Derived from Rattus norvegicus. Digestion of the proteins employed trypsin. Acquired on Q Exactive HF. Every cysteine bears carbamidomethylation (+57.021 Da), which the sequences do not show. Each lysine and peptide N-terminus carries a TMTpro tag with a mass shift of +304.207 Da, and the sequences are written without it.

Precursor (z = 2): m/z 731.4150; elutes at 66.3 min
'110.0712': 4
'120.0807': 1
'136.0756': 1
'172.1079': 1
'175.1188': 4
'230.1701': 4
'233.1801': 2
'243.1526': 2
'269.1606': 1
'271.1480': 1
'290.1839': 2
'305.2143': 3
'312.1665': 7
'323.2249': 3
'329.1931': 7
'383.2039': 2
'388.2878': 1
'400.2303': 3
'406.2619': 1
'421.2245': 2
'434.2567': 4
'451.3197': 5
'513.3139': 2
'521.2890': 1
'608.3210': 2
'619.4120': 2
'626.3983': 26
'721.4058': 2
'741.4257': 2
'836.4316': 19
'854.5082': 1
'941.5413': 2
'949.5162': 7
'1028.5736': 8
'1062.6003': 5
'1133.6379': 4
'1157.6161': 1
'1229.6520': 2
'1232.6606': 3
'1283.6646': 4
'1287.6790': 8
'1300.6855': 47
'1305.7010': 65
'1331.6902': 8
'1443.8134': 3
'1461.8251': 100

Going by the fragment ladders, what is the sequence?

In neutral form, the 2+ precursor at m/z 731.4150 has a mass of 1460.815 Da.

Reading the y ions from the C-terminus, with water plus a proton (19.018) as the start:
y1 175.1188: +156.1010 = R
y3 329.1931: +154.0743 = a gap, perhaps G + P
y4 400.2303: +71.0372 = A
y5 513.3139: +113.0836 = L/I
y6 626.3983: +113.0844 = L/I
y7 741.4257: +115.0274 = D
y8 854.5082: +113.0825 = L/I
y9 941.5413: +87.0331 = S
y10 1028.5736: +87.0323 = S
Mass difference, last y ion to MH+: 433.25 = E with the terminal +304.21

b series, N-terminal end first, starting from the mass of a proton (1.007):
b1 434.2567: +433.2494 = E with the terminal +304.21
b2 521.2890: +87.0323 = S
b3 608.3210: +87.0320 = S
b4 721.4058: +113.0848 = L/I
b5 836.4316: +115.0258 = D
b6 949.5162: +113.0846 = L/I
b7 1062.6003: +113.0841 = L/I
b8 1133.6379: +71.0376 = A
Difference between MH+ less water and the last b ion: 310.17 = a gap of unknown composition

Putting the steps together: ESSLDLLA[gap 154.0743]R. This is not a full sequence. L is written for L/I.

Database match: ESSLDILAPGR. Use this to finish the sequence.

154.0743: PG, 154.074 by calculation
The whole peptide comes to 1460.816 Da, against 1460.815 measured.

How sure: high
Fragment assignments:
ion	m/z
precursor	1461.8251
y6	626.3983
b5	836.4316
y10	1028.5736
b6	949.5162
y3-NH3	312.1665
y3	329.1931
b7	1062.6003
b8	1133.6379
y1	175.1188
b1	434.2567
y4	400.2303
cleaved tag	305.2143
y5	513.3139
y7	741.4257
y9	941.5413
b3	608.3210
b4	721.4058
y4-NH3	383.2039
y8	854.5082
b2	521.2890
a1	406.2619